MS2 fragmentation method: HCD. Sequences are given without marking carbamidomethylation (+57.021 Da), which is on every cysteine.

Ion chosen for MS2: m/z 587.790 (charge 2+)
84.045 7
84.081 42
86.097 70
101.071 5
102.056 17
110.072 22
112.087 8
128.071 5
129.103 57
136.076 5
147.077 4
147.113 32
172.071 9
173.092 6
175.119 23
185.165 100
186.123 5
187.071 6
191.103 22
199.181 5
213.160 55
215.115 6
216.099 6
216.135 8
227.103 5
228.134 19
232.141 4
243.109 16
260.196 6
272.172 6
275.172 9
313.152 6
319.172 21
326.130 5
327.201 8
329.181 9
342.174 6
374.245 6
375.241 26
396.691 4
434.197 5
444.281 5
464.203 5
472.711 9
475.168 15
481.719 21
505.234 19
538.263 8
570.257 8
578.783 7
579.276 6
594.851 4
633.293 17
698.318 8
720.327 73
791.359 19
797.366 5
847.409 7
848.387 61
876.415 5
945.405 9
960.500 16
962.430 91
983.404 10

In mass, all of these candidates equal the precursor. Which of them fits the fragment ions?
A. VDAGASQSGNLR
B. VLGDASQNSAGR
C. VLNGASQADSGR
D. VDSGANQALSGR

C fits best. Matches (b and y ions) = 3 for A, 6 for B, 14 for C and 5 for D.

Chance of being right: 0.90
Ion assignments:
84.045 → imm(Q-NH3)
86.097 → imm(L/I)
101.071 → imm(Q)
112.087 → imm(R-NH3)
172.071 → int. NG
175.119 → y1
185.165 → a2
187.071 → int. AD
213.160 → b2
215.115 → y2-NH3
216.099 → int. SQ
228.134 → int. LN
232.141 → y2
243.109 → int. NGA
319.172 → y3
327.201 → b3
434.197 → y4
472.711 → y10-H2O++
481.719 → y10++
505.234 → y5
538.263 → y11++
578.783 → parent-H2O++
579.276 → parent-NH3++
633.293 → y6
720.327 → y7
791.359 → y8
848.387 → y9
945.405 → y10-NH3
962.430 → y10